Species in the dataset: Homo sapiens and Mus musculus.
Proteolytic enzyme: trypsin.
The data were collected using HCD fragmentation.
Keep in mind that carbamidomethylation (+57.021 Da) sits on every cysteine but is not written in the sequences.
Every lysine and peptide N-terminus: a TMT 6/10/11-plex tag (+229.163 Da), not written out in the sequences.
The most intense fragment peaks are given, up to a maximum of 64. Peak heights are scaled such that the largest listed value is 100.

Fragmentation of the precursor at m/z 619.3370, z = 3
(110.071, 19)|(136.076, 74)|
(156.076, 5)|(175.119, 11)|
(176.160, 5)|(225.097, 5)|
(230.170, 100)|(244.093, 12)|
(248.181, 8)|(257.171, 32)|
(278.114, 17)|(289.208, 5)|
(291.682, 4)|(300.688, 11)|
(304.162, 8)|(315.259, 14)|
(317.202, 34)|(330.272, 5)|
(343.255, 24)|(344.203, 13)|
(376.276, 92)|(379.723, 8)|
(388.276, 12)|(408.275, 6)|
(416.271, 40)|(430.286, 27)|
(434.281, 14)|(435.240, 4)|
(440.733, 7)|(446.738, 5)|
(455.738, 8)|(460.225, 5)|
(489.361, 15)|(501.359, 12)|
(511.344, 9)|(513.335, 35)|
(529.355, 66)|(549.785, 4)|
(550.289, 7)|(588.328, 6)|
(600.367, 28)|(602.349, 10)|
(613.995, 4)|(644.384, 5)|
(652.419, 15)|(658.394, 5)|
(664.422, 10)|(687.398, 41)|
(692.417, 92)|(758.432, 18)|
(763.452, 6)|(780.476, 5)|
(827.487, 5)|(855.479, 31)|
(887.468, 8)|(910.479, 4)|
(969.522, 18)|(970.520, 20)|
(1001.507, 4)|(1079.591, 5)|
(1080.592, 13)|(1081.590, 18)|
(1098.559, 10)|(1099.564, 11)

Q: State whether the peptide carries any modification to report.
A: No modifications to list.

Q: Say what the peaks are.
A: 376.276 y1 +K | 513.335 y2 +H | 257.171 y2++ | 600.367 y3 +S | 300.688 y3++ | 687.398 y4 +S | 344.203 y4++ | 758.432 y5 +A | 379.723 y5++ | 343.255 b1 +I | 430.286 b2 +S | 529.355 b3 +V | 692.417 b4 +Y | 855.479 b5 +Y | 969.522 b6 +N | 1098.559 b7 +E | 291.682 y3-H2O++ | 435.240 y6-H2O++ | 511.344 b3-H2O | 315.259 a1 | 501.359 a3 | 664.422 a4 | 827.487 a5 | 225.097 internal-SH | 244.093 internal-NE | 278.114 internal-YN | 110.071 imm. H | 136.076 imm. Y | 230.170 intact tag | 970.520 b6 isotope | 1099.564 b7 isotope

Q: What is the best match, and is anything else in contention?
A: ISVYYNEASSHK
Reliability: 99%
Alternatives: n/a

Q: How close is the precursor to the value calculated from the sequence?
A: Error in ppm: +0.5 (calculated m/z 619.3367).

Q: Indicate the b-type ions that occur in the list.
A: b1, b2, b3, b4, b5, b6 and b7.